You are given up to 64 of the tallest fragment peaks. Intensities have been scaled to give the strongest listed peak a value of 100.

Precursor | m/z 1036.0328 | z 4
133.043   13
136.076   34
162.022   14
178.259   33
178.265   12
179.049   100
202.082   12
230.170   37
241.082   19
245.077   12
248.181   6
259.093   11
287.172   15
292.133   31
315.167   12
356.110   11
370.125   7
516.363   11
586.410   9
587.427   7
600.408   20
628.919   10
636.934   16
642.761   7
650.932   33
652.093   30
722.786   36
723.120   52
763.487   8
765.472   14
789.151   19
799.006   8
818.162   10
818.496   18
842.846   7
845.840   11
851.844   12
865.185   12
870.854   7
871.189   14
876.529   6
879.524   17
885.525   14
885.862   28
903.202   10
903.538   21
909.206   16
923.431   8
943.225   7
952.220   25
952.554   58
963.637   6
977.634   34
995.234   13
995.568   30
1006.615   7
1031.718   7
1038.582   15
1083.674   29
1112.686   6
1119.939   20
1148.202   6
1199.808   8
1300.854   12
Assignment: [TMT6plex]-K[TMT6plex]K[TMT6plex]SPATPQAK[TMT6plex]PDGAASTTAEEEEDEYSGGLC[Carbamidomethyl] (almost certain, 99%)
Modifications: a TMT 6/10/11-plex tag on the N-terminus, a TMT 6/10/11-plex tag on K1, a TMT 6/10/11-plex tag on K2, a TMT 6/10/11-plex tag on K10 and carbamidomethylation on C31
Molecular formula: C165[13C]16H290N40[15N]4O63S
Error: +1.0 ppm
Explained intensity: 72%
Bonds covered: 18 of 30
Precursor neutral mass: 4140.102 Da
Residues whose order the peaks leave open: K2-S3, P4-A5, P7-Q8, P11-D12, G13-A14, E22-G29
Fragment assignments: 179.049 -> y1; 292.133 -> y2; 587.427 -> b1; 1031.718 -> b3; 516.363 -> b3(2+); 1199.808 -> b5; 600.408 -> b5(2+); 1300.854 -> b6; 650.932 -> b6(2+); 763.487 -> b8(2+); 799.006 -> b9(2+); 977.634 -> b10(2+); 652.093 -> b10(3+); 1083.674 -> b12(2+); 722.786 -> b12(3+); 765.472 -> b14(3+); 789.151 -> b15(3+); 818.162 -> b16(3+); 851.844 -> b17(3+); 885.525 -> b18(3+); 909.206 -> b19(3+); 952.220 -> b20(3+); 995.234 -> b21(3+); 202.082 -> internal-SGG; 241.082 -> internal-EE-H2O; 245.077 -> internal-ED; 259.093 -> internal-EE; 315.167 -> internal-SGGL; 133.043 -> imm C(cam); 136.076 -> imm Y; 230.170 -> cleaved tag; 723.120 -> b12(3+) M+1; 818.496 -> b16(3+) M+1; 885.862 -> b18(3+) M+1; 952.554 -> b20(3+) M+1; 995.568 -> b21(3+) M+1

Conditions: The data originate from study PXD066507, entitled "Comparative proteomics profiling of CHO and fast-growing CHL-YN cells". The sample under study is from Cricetulus griseus. The study compares the proteomes of antibody-producing Chinese hamster lung (CHL-YN) cells, antibody-producing CHO-K1 cells and Chinese hamster lung tissue. The aim is to find which features of the fast-growing CHL-YN host come from the tissue and which are unique to the cell line. Biological triplicates of each group were TMT10plex-labelled, pooled and fractionated into 24 fractions, so each run holds all groups. Sample details: tmt channels: CHO-K1-IgG cells, CHL-YN-IgG cells, lung tissue (triplicates); fraction: 12. Digestion of the proteins employed trypsin. Which instrument and fragmentation? Orbitrap Fusion Lumos and HCD.